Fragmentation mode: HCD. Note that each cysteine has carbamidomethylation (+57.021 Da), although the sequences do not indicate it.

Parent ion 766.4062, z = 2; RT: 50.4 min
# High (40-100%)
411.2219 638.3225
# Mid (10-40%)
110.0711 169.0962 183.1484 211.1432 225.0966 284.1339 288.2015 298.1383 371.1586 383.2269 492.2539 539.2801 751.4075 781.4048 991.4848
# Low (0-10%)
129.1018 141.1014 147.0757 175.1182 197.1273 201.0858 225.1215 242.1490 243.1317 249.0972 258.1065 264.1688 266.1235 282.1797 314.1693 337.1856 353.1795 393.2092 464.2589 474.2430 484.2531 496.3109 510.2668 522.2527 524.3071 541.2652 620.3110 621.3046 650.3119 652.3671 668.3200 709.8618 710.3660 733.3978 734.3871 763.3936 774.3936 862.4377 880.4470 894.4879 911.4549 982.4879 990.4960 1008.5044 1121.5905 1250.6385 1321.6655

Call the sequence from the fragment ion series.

Precursor record: m/z 766.4062 | charge 2+ | neutral mass 1530.798 Da.

y series, read from the C-terminus, starting from water plus a proton (19.018):
y1 147.0757: +128.0579 = Q
y2 284.1339: +137.0582 = H
y4 484.2531: +200.1192 = a gap consistent with L/I + S, or T + V
y5 541.2652: +57.0121 = G
y6 638.3225: +97.0573 = P
y7 751.4075: +113.0850 = L/I
y8 880.4470: +129.0395 = E
y9 1008.5044: +128.0574 = Q
y10 1121.5905: +113.0861 = L/I
y11 1250.6385: +129.0480 = E
y12 1321.6655: +71.0270 = A
The whole peptide (MH+) lies 210.14 above the last y ion, matching a gap consistent with L/I + P

b ions, from the N-terminus, starting at a proton (1.007):
b2 211.1432: +210.1359 = a gap consistent with L/I + P
b3 282.1797: +71.0365 = A
b4 411.2219: +129.0422 = E
b5 524.3071: +113.0852 = L/I
b6 652.3671: +128.0600 = Q
b7 781.4048: +129.0377 = E
b8 894.4879: +113.0831 = L/I

Partial sequence: [210.1359 Da]AELQELPG[200.1192 Da]HQ. I and L are not distinguished.

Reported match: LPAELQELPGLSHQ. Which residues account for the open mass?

LP weighs 210.137, for the gap of 210.1359.
LS weighs 200.116, for the gap of 200.1192.
Calculated mass 1530.804 Da; observed 1530.798 Da.

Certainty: confident
Identified fragments: 147.0757 = y1; 284.1339 = y2; 484.2531 = y4; 541.2652 = y5; 638.3225 = y6; 751.4075 = y7; 880.4470 = y8; 1008.5044 = y9; 1121.5905 = y10; 1250.6385 = y11; 1321.6655 = y12; 709.8618 = y13^2+; 211.1432 = b2; 282.1797 = b3; 411.2219 = b4; 524.3071 = b5; 652.3671 = b6; 781.4048 = b7; 894.4879 = b8; 266.1235 = y2-H2O; 620.3110 = y6-H2O; 733.3978 = y7-H2O; 862.4377 = y8-H2O; 990.4960 = y9-H2O; 991.4848 = y9-NH3; 264.1688 = b3-H2O; 393.2092 = b4-H2O; 763.3936 = b7-H2O; 183.1484 = a2; 383.2269 = a4; 496.3109 = a5; 141.1014 = internal-PA-CO; 169.0962 = internal-PA; 201.0858 = internal-AE; 225.0966 = internal-SH; 225.1215 = internal-EL-H2O; 242.1490 = internal-LQ; 243.1317 = internal-EL; 258.1065 = internal-QE; 298.1383 = internal-PAE; 314.1693 = internal-AEL; 492.2539 = internal-PGLSH; 539.2801 = internal-PAELQ; 668.3200 = internal-PAELQE; 110.0711 = imm(H); 710.3660 = y13^2+ 13C